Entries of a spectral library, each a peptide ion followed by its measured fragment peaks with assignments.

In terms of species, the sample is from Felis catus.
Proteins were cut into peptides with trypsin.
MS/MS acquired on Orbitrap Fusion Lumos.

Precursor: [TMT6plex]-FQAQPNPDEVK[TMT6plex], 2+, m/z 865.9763
(110.071,13)
(117.935,13)
(120.081,12) "Imm-F"
(120.490,12)
(166.786,18)
(178.239,86)
(207.548,17)
(230.170,80) "whole tag"
(231.942,19)
(237.272,18)
(238.656,19)
(287.538,22)
(376.275,38) "y1"
(415.144,19)
(505.299,25) "b2"
(515.662,24)
(519.394,20)
(553.589,20)
(576.333,31) "b3"
(604.383,37) "y3"
(676.394,37) "a4"
(704.391,88) "b4"
(778.530,22)
(809.467,20)
(816.466,49) "y5"
(857.460,40) "parent-NH3++"
(1027.559,100) "y7"
(1519.672,22)
Chance of being right: 99%